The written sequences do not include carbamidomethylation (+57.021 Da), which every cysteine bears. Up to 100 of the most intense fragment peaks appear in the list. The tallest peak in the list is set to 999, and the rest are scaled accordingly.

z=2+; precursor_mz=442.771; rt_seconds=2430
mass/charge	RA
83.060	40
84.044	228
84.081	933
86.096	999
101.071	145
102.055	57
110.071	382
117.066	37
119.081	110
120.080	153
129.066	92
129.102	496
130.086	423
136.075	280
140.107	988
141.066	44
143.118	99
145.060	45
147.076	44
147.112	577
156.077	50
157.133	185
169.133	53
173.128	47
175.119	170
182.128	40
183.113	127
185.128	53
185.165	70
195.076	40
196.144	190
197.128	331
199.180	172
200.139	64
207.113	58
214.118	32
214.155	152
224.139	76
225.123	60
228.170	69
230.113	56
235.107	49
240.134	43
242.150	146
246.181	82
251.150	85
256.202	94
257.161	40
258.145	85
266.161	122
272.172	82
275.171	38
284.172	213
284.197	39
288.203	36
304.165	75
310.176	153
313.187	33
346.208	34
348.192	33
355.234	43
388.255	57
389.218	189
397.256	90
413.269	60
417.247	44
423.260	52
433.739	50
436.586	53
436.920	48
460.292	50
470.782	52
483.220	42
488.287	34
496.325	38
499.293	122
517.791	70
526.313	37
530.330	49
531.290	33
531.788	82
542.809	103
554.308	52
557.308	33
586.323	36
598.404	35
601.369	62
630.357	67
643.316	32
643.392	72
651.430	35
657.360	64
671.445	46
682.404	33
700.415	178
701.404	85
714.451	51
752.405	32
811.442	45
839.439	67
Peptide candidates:
- K[+56.0262]GFVLHK (confidence 0.55)
- [+56.0262]-KGFVLHK (confidence 0.35)
Observed mass: 883.527 Da
Ions assigned (first sequence):
* 84.08 = K-NH3 immonium
* 86.10 = L/I immonium
* 110.07 = H immonium
* 120.08 = F immonium
* 129.10 = y1-H2O
* 130.09 = y1-NH3
* 147.11 = y1
* 157.13 = a1
* 214.16 = a2
* 224.14 = b2-H2O
* 225.12 = b2-NH3
* 242.15 = b2
* 266.16 = y2-H2O
* 284.17 = y2
* 304.17 = int(GFV)
* 389.22 = b3
* 397.26 = y3
* 417.25 = int(GFVL)
* 460.29 = a4
* 488.29 = b4
* 496.33 = y4
* 601.37 = b5
* 643.39 = y5
* 700.42 = y6

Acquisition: Species in the dataset: Escherichia coli and Homo sapiens. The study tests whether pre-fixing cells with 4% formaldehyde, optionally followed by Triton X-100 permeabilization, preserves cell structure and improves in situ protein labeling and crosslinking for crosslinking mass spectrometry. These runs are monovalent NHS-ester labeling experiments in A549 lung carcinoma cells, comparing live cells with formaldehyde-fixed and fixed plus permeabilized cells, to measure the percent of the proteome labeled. Conditions of this sample: strain: A549; material: cells; treatment: 4% formaldehyde fixation; dose: 1 mM labeling reagent; time: 30 min labeling; medium: Ham's F-12K with 10% FBS. enzyme=trypsin. The measurements used Orbitrap Eclipse as the mass spectrometer and HCD for fragmentation.